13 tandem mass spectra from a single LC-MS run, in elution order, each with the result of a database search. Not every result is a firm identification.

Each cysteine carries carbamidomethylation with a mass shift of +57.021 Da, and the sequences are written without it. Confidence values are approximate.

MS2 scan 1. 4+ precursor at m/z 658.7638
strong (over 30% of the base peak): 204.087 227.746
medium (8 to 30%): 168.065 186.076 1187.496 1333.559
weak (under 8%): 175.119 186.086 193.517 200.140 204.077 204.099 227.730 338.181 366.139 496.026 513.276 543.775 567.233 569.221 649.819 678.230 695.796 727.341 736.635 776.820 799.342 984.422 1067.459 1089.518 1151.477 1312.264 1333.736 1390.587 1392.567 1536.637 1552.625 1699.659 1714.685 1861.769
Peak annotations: [(175.119, "y_1 +R"), (338.181, "y_2 +Y"), (799.342, "y_6"), (186.086, "b_2 +NA"), (168.065, "ox HexNAc-2H2O"), (186.076, "ox HexNAc-H2O"), (204.087, "ox HexNAc"), (366.139, "ox HexHexNAc"), (695.796, "Y2 2+"), (776.820, "Y3 2+"), (984.422, "Y0"), (1187.496, "Y1"), (1333.559, "Y1+Fuc"), (1390.587, "Y2"), (1536.637, "Y2+Fuc"), (1552.625, "Y3"), (1714.685, "Y4")]
Putative peptide: N[+1647.6132]ASNMEYR
Confidence: 90%
PTMs: an N-glycan of composition HexNAc5Hex3Fuc1 on N1; Precursor neutral mass: 2631.026 Da; Residues whose order the peaks leave open: N1-A2, S3-E6

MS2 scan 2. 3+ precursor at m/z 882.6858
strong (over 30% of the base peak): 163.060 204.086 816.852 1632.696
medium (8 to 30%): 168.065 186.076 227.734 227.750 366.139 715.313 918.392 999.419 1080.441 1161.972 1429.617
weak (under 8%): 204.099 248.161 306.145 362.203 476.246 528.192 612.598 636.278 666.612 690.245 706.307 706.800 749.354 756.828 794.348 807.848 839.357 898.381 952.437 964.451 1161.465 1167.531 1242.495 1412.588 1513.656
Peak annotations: [(248.161, "y_2 +TK"), (362.203, "y_3 +N"), (476.246, "y_4 +N"), (636.278, "y_5 +C"), (749.354, "y_6 +L"), (964.451, "y_8 +SQ"), (306.145, "b_3 +FGT"), (794.348, "b_7"), (168.065, "ox HexNAc-2H2O"), (186.076, "ox HexNAc-H2O"), (204.086, "ox HexNAc"), (366.139, "ox HexHexNAc"), (528.192, "ox Hex2HexNAc"), (612.598, "Y2 3+"), (666.612, "Y3 3+"), (715.313, "Y0 2+"), (816.852, "Y1 2+"), (918.392, "Y2 2+"), (999.419, "Y3 2+"), (1080.441, "Y4 2+"), (1161.465, "Y5 2+"), (1429.617, "Y0"), (1632.696, "Y1"), (1161.972, "Y5 2+ isotope")]
Putative peptide: FGTCSQLCN[+1216.4229]NTK
Confidence: 90%
PTMs: an N-glycan of composition HexNAc2Hex5 on N9; Precursor neutral mass: 2645.036 Da; Residues whose order the peaks leave open: F1-T3, S5-Q6, T11-K12

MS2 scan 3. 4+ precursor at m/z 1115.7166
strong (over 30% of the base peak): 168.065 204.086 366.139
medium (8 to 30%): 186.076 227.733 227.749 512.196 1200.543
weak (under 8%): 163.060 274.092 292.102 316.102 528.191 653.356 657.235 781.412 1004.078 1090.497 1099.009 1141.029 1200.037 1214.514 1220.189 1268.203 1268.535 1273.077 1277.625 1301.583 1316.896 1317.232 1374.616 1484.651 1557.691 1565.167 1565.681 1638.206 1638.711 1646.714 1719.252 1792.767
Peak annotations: none made
Putative peptide: not identified
Precursor neutral mass: 4458.837 Da

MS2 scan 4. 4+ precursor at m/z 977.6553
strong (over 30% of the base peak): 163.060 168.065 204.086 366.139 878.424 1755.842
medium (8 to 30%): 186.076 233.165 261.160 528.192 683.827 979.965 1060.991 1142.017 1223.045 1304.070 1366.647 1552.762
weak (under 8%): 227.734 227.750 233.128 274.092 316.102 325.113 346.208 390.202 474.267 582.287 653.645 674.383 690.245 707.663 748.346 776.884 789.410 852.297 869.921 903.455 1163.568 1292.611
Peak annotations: [(346.208, "y_3 +AQK"), (474.267, "y_4 +Q"), (674.383, "y_6 +SI"), (789.410, "y_7 +D"), (903.455, "y_8 +N"), (1163.568, "y_10 +PY"), (582.287, "y_10 2+"), (1292.611, "y_11 +E"), (261.160, "b_2 +FL"), (390.202, "b_3 +E"), (233.165, "a_2"), (168.065, "ox HexNAc-2H2O"), (186.076, "ox HexNAc-H2O"), (204.086, "ox HexNAc"), (366.139, "ox HexHexNAc"), (528.192, "ox Hex2HexNAc"), (653.645, "Y2 3+"), (707.663, "Y3 3+"), (776.884, "Y0 2+"), (878.424, "Y1 2+"), (979.965, "Y2 2+"), (1060.991, "Y3 2+"), (1142.017, "Y4 2+"), (1223.045, "Y5 2+"), (1552.762, "Y0"), (1755.842, "Y1")]
Putative peptide: FLEPYNDSIQAQK carrying about 2353 Da of N-glycan of unsettled composition, taking the precursor as the M+2 isotope peak
Confidence: 90%
Precursor neutral mass: 3906.592 Da

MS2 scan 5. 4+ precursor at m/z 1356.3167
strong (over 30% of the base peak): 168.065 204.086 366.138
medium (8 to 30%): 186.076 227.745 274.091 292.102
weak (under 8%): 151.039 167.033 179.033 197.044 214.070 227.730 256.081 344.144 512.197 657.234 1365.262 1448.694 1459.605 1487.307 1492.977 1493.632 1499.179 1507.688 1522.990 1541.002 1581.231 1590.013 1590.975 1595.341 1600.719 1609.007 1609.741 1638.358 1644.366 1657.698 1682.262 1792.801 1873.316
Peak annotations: none made
Putative peptide: unknown
Precursor neutral mass: 5421.238 Da

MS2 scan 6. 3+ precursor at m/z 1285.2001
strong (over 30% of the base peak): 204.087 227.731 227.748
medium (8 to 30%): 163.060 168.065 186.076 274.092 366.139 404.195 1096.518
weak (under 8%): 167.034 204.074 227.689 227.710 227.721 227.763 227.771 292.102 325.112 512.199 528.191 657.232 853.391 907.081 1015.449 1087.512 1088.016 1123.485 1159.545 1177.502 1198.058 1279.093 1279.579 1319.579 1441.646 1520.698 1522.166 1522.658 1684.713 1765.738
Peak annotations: none made
Putative peptide: no reliable match
Precursor neutral mass: 3852.578 Da

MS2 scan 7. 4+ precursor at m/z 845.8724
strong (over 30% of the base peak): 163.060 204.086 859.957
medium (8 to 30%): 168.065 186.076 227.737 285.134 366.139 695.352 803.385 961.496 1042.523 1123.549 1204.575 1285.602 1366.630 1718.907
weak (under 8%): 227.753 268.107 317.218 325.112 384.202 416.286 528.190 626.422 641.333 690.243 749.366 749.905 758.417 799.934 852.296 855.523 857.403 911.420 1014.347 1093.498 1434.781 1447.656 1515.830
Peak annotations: [(317.218, "y_3 +AVK"), (416.286, "y_4 +V"), (626.422, "y_6 +PL"), (855.523, "y_8 +TQ"), (285.134, "b_2 +FH"), (384.202, "b_3 +V"), (168.065, "ox HexNAc-2H2O"), (186.076, "ox HexNAc-H2O"), (204.086, "ox HexNAc"), (366.139, "ox HexHexNAc"), (528.190, "ox Hex2HexNAc"), (641.333, "Y2 3+"), (695.352, "Y3 3+"), (749.366, "Y4 3+"), (758.417, "Y0 2+"), (803.385, "Y5 3+"), (859.957, "Y1 2+"), (961.496, "Y2 2+"), (1042.523, "Y3 2+"), (1123.549, "Y4 2+"), (1204.575, "Y5 2+"), (1515.830, "Y0"), (1718.907, "Y1")]
Putative peptide: FHVN[+1864.6342]YTQPLVAVK
Confidence: 90%
PTMs: an N-glycan of composition HexNAc2Hex9 on N4; Precursor neutral mass: 3379.460 Da; Residues whose order the peaks leave open: F1-H2, N4-Y5, T6-Q7, P8-L9, A11-K13

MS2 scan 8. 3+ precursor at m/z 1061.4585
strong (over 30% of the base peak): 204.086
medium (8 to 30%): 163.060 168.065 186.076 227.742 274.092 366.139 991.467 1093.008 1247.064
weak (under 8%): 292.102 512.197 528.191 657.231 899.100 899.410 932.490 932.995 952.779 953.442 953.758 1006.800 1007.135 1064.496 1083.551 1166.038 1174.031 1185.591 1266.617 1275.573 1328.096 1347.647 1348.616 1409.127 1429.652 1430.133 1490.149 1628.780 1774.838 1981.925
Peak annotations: none made
Putative peptide: no peptide assigned
Precursor neutral mass: 3181.354 Da

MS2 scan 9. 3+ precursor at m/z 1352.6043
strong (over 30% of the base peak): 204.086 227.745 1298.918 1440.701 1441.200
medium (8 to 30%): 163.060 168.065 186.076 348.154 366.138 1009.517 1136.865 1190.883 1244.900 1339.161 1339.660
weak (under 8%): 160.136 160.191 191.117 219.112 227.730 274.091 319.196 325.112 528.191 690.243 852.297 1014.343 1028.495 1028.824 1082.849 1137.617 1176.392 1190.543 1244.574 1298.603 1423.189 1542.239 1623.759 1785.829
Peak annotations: [(319.196, "y_3 +TAK"), (1009.517, "y_9"), (1137.617, "y_10 +K"), (219.112, "b_2 +FA"), (348.154, "b_3 +E"), (191.117, "a_2"), (168.065, "ox HexNAc-2H2O"), (186.076, "ox HexNAc-H2O"), (204.086, "ox HexNAc"), (366.138, "ox HexHexNAc"), (528.191, "ox Hex2HexNAc"), (1028.495, "Y2 3+"), (1190.543, "Y5 3+"), (1339.161, "Y0 2+"), (1440.701, "Y1 2+"), (1542.239, "Y2 2+"), (1028.824, "Y2 3+ isotope"), (1190.883, "Y5 3+ isotope"), (1339.660, "Y0 2+ isotope"), (1441.200, "Y1 2+ isotope")]
Putative peptide: FAEINGSALCSYNIKPSEYTLTAK, glycosylated (about 1378 Da of glycan, composition uncertain)
Confidence: 90%
Precursor neutral mass: 4054.791 Da

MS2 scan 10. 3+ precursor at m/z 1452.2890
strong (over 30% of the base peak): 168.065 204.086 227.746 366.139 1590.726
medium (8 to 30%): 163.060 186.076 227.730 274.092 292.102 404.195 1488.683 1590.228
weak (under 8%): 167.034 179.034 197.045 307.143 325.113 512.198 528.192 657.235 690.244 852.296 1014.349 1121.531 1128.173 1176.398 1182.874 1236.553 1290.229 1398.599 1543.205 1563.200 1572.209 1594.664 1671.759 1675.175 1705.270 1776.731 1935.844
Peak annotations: none made
Putative peptide: no peptide assigned
Precursor neutral mass: 4353.845 Da

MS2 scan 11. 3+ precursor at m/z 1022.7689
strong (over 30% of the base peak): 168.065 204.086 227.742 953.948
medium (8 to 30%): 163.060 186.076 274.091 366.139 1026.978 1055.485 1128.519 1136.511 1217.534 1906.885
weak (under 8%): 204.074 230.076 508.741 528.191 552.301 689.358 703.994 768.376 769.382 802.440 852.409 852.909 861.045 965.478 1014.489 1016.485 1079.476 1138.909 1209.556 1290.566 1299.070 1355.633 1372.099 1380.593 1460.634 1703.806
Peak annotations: [(552.301, "y_4"), (689.358, "y_5 +H"), (802.440, "y_6 +L"), (230.076, "b_2 +DN"), (168.065, "ox HexNAc-2H2O"), (186.076, "ox HexNAc-H2O"), (204.086, "ox HexNAc"), (366.139, "ox HexHexNAc"), (528.191, "ox Hex2HexNAc"), (703.994, "Y2 3+"), (852.409, "Y0 2+"), (953.948, "Y1 2+"), (1026.978, "Y1+Fuc 2+"), (1055.485, "Y2 2+"), (1128.519, "Y2+Fuc 2+"), (1136.511, "Y3 2+"), (1217.534, "Y4 2+"), (1703.806, "Y0"), (1906.885, "Y1"), (852.909, "Y0 2+ isotope")]
Putative peptide: DNATEEEILHYLEK plus an N-glycan near 1362 Da; its composition is open
Confidence: 90%
Precursor neutral mass: 3065.285 Da

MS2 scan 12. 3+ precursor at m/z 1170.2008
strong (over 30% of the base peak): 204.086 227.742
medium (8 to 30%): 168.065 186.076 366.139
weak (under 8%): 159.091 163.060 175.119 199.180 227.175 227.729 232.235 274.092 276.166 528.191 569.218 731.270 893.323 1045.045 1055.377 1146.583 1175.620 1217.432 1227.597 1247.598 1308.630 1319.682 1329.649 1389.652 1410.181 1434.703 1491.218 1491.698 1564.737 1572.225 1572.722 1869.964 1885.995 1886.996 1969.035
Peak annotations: [(175.119, "y_1 +R"), (276.166, "y_2 +T"), (227.175, "b_2 +IL"), (199.180, "a_2"), (168.065, "ox HexNAc-2H2O"), (186.076, "ox HexNAc-H2O"), (204.086, "ox HexNAc"), (366.139, "ox HexHexNAc"), (528.191, "ox Hex2HexNAc"), (1045.045, "Y1 2+"), (1146.583, "Y2 2+"), (1227.597, "Y3 2+"), (1308.630, "Y4 2+"), (1389.652, "Y5 2+"), (1885.995, "Y0"), (159.091, "immonium W"), (1886.996, "Y0 isotope")]
Putative peptide: ILIWEDGSLEINN[+1622.5816]ITR
Confidence: 90%
PTMs: an N-glycan of composition HexNAc4Hex5 on N13; Precursor neutral mass: 3507.581 Da; Residues whose order the peaks leave open: I3-I14

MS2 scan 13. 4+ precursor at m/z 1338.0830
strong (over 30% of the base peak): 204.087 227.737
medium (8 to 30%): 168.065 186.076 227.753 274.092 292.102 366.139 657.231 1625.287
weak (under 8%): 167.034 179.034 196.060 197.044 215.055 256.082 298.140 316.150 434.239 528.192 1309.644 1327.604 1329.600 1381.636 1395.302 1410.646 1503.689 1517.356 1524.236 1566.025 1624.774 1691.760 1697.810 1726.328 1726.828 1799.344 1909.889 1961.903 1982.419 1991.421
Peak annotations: none made
Putative peptide: none found
Precursor neutral mass: 5348.303 Da

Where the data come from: Digestion was done with trypsin. The fragmentation method was HCD.